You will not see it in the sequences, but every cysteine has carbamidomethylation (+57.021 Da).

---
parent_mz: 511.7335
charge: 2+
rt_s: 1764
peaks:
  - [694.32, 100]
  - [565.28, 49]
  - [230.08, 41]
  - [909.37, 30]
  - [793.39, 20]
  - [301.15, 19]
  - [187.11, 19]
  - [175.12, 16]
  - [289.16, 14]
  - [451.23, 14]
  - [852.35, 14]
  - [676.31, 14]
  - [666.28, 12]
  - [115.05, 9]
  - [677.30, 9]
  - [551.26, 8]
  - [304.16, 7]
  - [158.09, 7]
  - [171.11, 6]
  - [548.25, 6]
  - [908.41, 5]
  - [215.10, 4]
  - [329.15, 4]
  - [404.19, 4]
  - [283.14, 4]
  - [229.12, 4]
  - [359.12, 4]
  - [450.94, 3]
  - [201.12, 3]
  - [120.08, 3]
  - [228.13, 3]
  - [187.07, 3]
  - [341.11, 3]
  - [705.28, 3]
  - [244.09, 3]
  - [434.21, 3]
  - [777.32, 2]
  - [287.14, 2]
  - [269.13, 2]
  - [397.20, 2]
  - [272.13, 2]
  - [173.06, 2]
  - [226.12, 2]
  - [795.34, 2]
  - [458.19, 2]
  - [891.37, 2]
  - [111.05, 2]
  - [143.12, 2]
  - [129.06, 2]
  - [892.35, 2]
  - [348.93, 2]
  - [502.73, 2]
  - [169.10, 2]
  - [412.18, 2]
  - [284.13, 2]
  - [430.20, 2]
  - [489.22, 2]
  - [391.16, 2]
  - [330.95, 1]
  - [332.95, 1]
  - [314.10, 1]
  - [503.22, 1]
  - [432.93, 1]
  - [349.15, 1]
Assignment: GGDVENFER, probability 99%
Mods: none | Precursor mass error: +5.8 ppm | Matched intensity: 71% | Bond coverage: 7 of 8 | Observed mass: 1021.452 Da
Peak annotations: 694.32 -> y5 | 565.28 -> y4 | 230.08 -> b3 | 793.39 -> y6 | 301.15 -> a4 | 187.11 -> DV-CO internal | 175.12 -> y1 | 451.23 -> y3 | 676.31 -> y5-H2O | 115.05 -> b2 | 304.16 -> y2 | 158.09 -> y1-NH3 | 548.25 -> y4-NH3 | 908.41 -> y7 | 215.10 -> DV internal | 329.15 -> b4 | 283.14 -> y4^2+ | 229.12 -> VE internal | 201.12 -> VE-CO internal | 120.08 -> immonium F | 244.09 -> EN internal | 434.21 -> y3-NH3 | 287.14 -> y2-NH3 | 397.20 -> y6^2+ | 173.06 -> GD internal | 458.19 -> b5 | 502.73 -> prec-H2O^2+ | 430.20 -> a5 | 391.16 -> ENF internal | 503.22 -> prec-NH3^2+

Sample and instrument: Sample organism: Homo sapiens. MS/MS fragmentation: HCD.